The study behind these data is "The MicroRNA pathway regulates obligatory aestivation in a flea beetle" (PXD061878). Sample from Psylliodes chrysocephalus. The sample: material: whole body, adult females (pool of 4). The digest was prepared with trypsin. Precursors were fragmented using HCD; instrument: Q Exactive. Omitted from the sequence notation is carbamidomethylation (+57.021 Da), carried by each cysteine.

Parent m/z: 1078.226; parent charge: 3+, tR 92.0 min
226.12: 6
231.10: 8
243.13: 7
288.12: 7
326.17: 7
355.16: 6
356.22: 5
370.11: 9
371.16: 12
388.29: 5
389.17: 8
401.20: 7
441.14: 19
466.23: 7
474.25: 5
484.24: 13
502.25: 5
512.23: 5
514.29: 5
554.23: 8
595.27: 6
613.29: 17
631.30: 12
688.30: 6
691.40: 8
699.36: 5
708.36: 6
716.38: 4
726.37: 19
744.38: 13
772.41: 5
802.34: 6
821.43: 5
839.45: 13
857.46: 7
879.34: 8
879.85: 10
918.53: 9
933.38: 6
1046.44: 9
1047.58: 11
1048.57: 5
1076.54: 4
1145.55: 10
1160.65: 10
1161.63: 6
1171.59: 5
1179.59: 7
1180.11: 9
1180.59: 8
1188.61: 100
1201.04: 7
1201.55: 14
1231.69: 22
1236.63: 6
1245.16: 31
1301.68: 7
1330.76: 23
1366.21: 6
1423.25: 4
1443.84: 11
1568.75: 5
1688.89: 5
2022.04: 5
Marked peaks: y3 388.29 | y6 691.40 | y8 918.53 | y9 1047.58 | y10 1160.65 | y11 1231.69 | y12 1330.76 | y13 1443.84 | y15 1688.89 | y18 2022.04 | y21++ 1188.61 | y22++ 1245.16 | y23++ 1301.68 | y24++ 1366.21 | b2 231.10 | b3 288.12 | b4 389.17 | b5 502.25 | b6 631.30 | b7 744.38 | b8 857.46 | y21-H2O++ 1179.59 | y21-NH3++ 1180.11 | y22-NH3++ 1236.63 | b4-H2O 371.16 | b5-H2O 484.24 | b6-H2O 613.29 | b7-H2O 726.37 | b8-H2O 839.45 | a5 474.25 | a7 716.38 | internal PQ 226.12 | internal IE 243.13 | internal PQE 355.16 | internal IEI 356.22 | internal EGTI 401.20 | internal PQEGFE 688.30
Best match: TEGTIEILPQEGFENMIVALENITSDLKK
Estimated probability: 0.99
Modifications: none; Chemical formula: C142H234N34O49S; Calculated mass: 3231.6585 Da; Explained intensity: 70%; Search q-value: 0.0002; Protein: KASH domain-containing protein (PSYICH_LOCUS12718, A0A9P0D983); Location: 12697-12725; Species: Psylliodes chrysocephalus; Stretches of unproven order: T1-E2, P9-E11, G12-E14, N15-M16, N22-I23, T24-D26, L27-K29